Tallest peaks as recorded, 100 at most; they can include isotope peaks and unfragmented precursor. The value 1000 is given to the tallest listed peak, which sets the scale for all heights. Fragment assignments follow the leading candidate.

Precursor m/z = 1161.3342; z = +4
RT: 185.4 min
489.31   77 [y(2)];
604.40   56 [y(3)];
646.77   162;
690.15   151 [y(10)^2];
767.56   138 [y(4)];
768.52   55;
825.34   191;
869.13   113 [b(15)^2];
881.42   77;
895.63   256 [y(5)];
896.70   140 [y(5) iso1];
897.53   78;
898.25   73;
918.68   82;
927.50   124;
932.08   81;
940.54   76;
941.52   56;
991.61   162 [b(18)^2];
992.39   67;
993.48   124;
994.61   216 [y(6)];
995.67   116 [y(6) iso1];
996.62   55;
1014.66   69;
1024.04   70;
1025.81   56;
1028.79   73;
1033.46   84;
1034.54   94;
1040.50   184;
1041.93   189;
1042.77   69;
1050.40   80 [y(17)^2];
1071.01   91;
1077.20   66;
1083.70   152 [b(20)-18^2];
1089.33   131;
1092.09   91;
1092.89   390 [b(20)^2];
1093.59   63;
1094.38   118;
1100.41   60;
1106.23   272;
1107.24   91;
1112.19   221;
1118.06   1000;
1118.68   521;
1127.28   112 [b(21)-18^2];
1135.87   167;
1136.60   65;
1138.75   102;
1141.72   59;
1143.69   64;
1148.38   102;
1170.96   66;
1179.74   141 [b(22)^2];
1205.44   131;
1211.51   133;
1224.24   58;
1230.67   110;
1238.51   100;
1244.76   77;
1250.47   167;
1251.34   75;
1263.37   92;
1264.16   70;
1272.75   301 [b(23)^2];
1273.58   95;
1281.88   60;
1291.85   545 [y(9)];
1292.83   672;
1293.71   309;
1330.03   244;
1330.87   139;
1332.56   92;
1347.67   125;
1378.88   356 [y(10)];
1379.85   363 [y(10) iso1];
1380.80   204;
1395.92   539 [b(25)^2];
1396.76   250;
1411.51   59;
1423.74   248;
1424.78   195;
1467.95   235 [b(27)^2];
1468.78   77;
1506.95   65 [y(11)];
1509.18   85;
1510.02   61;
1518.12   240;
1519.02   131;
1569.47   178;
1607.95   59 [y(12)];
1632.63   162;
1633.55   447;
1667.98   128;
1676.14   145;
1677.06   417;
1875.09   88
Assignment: (+229.16)-TAQALAQLAAQ(+0.98)HSQSGSTTTSSWDMGSTTQSPSLVQYDLK(+229.16) (prob. 0.25); else (+229.16)-TAQALAQLAAQHSQ(+0.98)SGSTTTSSWDMGSTTQSPSLVQYDLK(+229.16) (prob. 0.25); else (+229.16)-TAQALAQ(+0.98)LAAQHSQSGSTTTSSWDMGSTTQSPSLVQYDLK(+229.16) (prob. 0.20); else (+229.16)-TAQ(+0.98)ALAQLAAQHSQSGSTTTSSWDMGSTTQSPSLVQYDLK(+229.16) (prob. 0.20)
Localization is not certain.
From protein: Ubiquitin-associated protein 2-like (UBAP2L, Q14157) | Protein positions: 368-407 | Species: Homo sapiens

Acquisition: Sample organism: Homo sapiens. Sample conditions: run type: fraction series; strain: Jurkat; material: cells; health: T-cell acute lymphoblastic leukemia cell line; time: 4 hours; tmt channels: vehicle (DMSO) x3, ALV1 1 µM, ALV2 1 µM; fraction: 16. Digest: trypsin. The measurements used Orbitrap Fusion Lumos as the mass spectrometer and CID for fragmentation. The fragment scans are low resolution (about ±0.5 m/z).